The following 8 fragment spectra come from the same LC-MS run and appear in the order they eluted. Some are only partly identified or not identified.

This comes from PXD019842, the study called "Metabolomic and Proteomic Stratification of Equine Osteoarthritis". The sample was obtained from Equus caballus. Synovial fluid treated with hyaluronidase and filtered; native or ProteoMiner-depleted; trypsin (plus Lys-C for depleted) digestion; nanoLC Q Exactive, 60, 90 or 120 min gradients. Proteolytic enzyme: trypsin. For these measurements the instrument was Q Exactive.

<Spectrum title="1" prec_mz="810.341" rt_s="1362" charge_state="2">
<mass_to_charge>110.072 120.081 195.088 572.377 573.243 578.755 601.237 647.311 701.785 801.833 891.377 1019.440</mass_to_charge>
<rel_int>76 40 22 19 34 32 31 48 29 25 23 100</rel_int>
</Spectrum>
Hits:
- FGDSGHGAEDSRADQA [90%]
Modifications: none | Calculated monoisotopic mass: 1618.6608 Da | Share of listed intensity explained: 96% | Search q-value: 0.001
Peak labels: 110.072 imm H, 120.081 imm F, 195.088 int. GH, 573.243 a6, 578.755 y11++, 601.237 b6, 647.311 y6, 701.785 b14++, 801.833 precursor-NH3++, 891.377 y8, 1019.440 y10

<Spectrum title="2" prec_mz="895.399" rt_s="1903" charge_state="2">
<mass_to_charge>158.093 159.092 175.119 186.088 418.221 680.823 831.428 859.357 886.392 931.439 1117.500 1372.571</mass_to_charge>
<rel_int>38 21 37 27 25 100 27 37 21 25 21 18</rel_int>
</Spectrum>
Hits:
- [Carbamidomethyl]-GAEDSRADQAANEWGR [35%]
Peak labels: 158.093 a2, 159.092 imm W, 175.119 y1, 186.088 b2, 418.221 y3, 680.823 y12++, 859.357 b8, 886.392 precursor-H2O++, 931.439 y8, 1117.500 y10, 1372.571 b13

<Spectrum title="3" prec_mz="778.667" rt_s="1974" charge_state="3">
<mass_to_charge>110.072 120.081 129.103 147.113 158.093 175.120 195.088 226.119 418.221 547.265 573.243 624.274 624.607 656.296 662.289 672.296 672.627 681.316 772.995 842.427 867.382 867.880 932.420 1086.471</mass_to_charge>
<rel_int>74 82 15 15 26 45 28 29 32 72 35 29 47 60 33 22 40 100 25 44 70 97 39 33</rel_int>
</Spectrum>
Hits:
- FGDSGHGAEDSRADQAAN[Deamidated]EWGR [90%]
Modifications: deamidation on N18 | Calculated monoisotopic mass: 2332.9693 Da | Share of listed intensity explained: 72% | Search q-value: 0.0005
Peak labels: 110.072 imm H, 120.081 imm F, 158.093 y1-NH3, 175.120 y1, 195.088 int. GH, 418.221 y3, 547.265 y4, 662.289 y5, 672.296 y19+++, 672.627 y19+++ iso1, 681.316 y12++, 772.995 precursor-NH3+++, 867.382 y16++, 867.880 y16++ iso1, 932.420 y8

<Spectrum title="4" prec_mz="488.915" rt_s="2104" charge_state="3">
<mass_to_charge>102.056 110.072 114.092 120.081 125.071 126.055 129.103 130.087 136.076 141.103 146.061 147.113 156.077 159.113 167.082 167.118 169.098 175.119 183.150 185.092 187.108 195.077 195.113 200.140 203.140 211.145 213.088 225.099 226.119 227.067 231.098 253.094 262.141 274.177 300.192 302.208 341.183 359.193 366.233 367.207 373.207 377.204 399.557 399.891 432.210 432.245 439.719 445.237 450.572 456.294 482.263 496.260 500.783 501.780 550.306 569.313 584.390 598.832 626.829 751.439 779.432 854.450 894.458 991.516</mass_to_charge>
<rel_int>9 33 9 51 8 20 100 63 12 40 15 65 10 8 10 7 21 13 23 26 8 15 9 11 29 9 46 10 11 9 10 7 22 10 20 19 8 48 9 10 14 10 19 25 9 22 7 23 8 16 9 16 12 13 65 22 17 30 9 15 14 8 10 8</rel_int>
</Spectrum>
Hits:
- DPN[Deamidated]HFRPAGLPDK [99%]
Modifications: deamidation on N3 | Calculated monoisotopic mass: 1463.7157 Da | Share of listed intensity explained: 43% | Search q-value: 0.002
Peak labels: 110.072 imm H, 120.081 imm F, 129.103 y1-H2O, 130.087 y1-NH3, 147.113 y1, 185.092 a2, 195.077 b2-H2O, 213.088 b2, 226.119 int. PAG, 262.141 y2, 341.183 y3-H2O, 359.193 y3, 450.572 y12+++, 500.783 y9++, 569.313 y10++, 626.829 y11++

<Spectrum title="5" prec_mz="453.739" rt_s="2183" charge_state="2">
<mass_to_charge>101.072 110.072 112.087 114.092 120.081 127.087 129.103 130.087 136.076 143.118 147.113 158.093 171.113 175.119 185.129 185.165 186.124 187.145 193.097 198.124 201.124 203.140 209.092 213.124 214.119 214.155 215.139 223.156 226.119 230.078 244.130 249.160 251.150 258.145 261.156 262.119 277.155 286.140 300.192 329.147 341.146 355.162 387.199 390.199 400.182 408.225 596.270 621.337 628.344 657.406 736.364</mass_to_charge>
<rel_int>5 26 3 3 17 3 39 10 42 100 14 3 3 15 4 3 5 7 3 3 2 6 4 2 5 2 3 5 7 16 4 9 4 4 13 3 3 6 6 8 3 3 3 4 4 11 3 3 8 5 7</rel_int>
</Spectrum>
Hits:
- [Carbamidomethyl]-LDNVFNK [90%]
Modifications: carbamidomethylation on the N-terminus | Calculated monoisotopic mass: 905.4607 Da | Share of listed intensity explained: 58% | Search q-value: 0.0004
Peak labels: 120.081 imm F, 129.103 y1-H2O, 130.087 y1-NH3, 143.118 a1, 147.113 y1, 171.113 b1, 186.124 int. NV-CO, 214.119 int. NV, 230.078 int. DN, 244.130 y2-NH3, 258.145 a2, 261.156 y2, 262.119 int. FN, 286.140 b2, 329.147 int. DNV, 400.182 b3, 408.225 y3, 621.337 y5, 736.364 y6

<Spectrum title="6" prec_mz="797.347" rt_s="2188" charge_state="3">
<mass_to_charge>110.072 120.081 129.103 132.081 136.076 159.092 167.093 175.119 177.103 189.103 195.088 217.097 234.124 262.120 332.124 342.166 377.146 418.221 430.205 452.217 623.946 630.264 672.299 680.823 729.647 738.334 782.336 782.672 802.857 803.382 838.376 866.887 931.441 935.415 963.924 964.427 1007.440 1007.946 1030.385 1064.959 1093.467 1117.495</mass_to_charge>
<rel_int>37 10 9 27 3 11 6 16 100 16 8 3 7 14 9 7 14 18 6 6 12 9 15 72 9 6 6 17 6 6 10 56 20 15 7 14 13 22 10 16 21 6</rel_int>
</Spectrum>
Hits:
- [Carbamidomethyl]-FGDSGHGAEDSRADQAANEWGR [85%]
Modifications: carbamidomethylation on the N-terminus | Calculated monoisotopic mass: 2389.0068 Da | Share of listed intensity explained: 79% | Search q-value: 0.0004
Peak labels: 110.072 imm H, 120.081 imm F, 159.092 imm W, 167.093 int. GH-CO, 175.119 y1, 177.103 a1, 195.088 int. GH, 234.124 a2, 262.120 b2, 377.146 b3, 418.221 y3, 430.205 int. DSRA, 680.823 y12++, 738.334 y13++, 802.857 y14++, 803.382 y7, 838.376 y15++, 866.887 y16++, 931.441 y8, 935.415 y17++, 963.924 y18++, 964.427 y18++ iso1, 1007.440 y19++, 1007.946 y19++ iso1, 1030.385 b10, 1064.959 y20++, 1093.467 y21++, 1117.495 y10

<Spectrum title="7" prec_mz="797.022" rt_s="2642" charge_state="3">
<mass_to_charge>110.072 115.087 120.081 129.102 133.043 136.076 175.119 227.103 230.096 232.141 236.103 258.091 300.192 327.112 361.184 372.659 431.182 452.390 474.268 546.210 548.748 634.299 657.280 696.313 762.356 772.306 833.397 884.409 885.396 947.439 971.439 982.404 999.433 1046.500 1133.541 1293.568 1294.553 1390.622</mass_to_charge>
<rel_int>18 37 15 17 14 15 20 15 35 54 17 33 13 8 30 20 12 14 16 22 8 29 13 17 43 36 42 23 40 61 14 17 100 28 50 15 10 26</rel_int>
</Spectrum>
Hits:
- NC[Carbamidomethyl]RN[Deamidated]PELNPC[Carbamidomethyl]SVNAQC[Carbamidomethyl]IEGR [85%]
- N[Deamidated]C[Carbamidomethyl]RNPELNPC[Carbamidomethyl]SVNAQC[Carbamidomethyl]IEGR [10%]
Modifications: carbamidomethylation on C2, deamidation on N4, carbamidomethylation on C10 and carbamidomethylation on C16 | Calculated monoisotopic mass: 2388.0369 Da | Share of listed intensity explained: 76% | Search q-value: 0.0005
Peak labels for the leading candidate: 133.043 imm C(cam), 175.119 y1, 227.103 int. PE, 230.096 int. PC[Carbamidomethyl]-CO, 232.141 y2, 258.091 int. PC[Carbamidomethyl], 361.184 y3, 431.182 b3, 474.268 y4, 546.210 b4, 548.748 b9++, 634.299 y5, 762.356 y6, 772.306 b6, 833.397 y7, 885.396 b7, 947.439 y8, 971.439 a8, 982.404 b8-NH3, 999.433 b8, 1046.500 y9, 1133.541 y10, 1293.568 y11, 1390.622 y12

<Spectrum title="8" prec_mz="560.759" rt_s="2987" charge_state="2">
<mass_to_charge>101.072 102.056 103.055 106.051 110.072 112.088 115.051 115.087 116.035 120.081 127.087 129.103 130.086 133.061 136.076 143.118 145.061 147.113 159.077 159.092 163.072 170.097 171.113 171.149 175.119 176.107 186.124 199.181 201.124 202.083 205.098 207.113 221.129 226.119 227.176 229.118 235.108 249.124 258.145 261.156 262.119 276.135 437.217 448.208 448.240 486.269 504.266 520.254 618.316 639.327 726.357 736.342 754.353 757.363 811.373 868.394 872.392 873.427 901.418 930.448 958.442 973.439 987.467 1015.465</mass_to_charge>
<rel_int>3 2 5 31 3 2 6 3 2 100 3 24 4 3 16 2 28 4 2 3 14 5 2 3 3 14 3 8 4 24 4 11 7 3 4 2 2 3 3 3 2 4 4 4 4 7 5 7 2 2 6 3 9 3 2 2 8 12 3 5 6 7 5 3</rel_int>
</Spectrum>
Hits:
- FTDRFSFGGS [99%]
Modifications: none | Calculated monoisotopic mass: 1119.4985 Da | Share of listed intensity explained: 65% | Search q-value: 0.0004
Peak labels: 106.051 y1, 112.088 imm R-NH3, 115.051 int. GG, 120.081 imm F, 145.061 y2-H2O, 163.072 y2, 202.083 y3-H2O, 205.098 int. FG, 207.113 int. FS-CO, 221.129 a2, 235.108 int. FS, 249.124 b2, 262.119 int. FGG, 520.254 b4, 726.357 a6, 736.342 b6-H2O, 754.353 b6, 757.363 y7, 872.392 y8, 873.427 a7, 901.418 b7, 930.448 a8, 958.442 b8, 973.439 y9, 987.467 a9, 1015.465 b9